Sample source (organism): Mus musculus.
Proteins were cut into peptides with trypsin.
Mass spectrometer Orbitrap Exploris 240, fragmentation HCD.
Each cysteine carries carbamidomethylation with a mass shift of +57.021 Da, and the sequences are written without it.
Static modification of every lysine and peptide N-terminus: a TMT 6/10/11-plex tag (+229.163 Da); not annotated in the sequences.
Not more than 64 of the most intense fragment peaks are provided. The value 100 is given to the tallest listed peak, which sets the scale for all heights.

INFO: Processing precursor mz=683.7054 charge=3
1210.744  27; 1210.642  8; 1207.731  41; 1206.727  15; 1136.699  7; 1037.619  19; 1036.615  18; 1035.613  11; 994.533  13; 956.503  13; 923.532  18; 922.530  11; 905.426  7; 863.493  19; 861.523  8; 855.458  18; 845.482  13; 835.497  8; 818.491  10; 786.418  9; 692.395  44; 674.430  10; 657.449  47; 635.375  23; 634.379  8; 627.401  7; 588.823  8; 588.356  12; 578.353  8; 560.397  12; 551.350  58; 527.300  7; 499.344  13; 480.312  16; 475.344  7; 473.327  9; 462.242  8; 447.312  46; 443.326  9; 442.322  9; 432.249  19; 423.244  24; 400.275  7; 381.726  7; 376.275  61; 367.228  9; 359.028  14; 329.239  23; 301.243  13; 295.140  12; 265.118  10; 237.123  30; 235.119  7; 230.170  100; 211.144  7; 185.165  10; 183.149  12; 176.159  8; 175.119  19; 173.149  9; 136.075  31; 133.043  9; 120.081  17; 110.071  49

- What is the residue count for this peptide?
  16 residues.

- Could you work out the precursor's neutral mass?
  Mass (neutral) 2048.094 Da, computed as (m/z − 1.00728) × 3.

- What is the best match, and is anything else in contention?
  1. HLAPGGTMVTYGGMAK (firm)

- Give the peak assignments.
  376.275 y1
447.312 y2
578.353 y3
635.375 y4
692.395 y5
855.458 y6
956.503 y7
367.228 b1
480.312 b2
551.350 b3
381.726 b6++
863.493 b7
432.249 b7++
994.533 b8
845.482 b7-H2O
423.244 b7-H2O++
588.823 b10-H2O++
835.497 a7
237.123 internal TY-CO
265.118 internal TY
110.071 imm(H)
136.075 imm(Y)
230.170 whole tag

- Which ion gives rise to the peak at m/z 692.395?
  The ion y5 gives the peak at m/z 692.395; it corresponds to the last 5 residues (GGMAK), charge 1+.

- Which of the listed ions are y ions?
  y1, y2, y3, y4, y5, y6 and y7.

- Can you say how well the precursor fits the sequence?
  -0.4 ppm, based on a calculated m/z of 683.7057.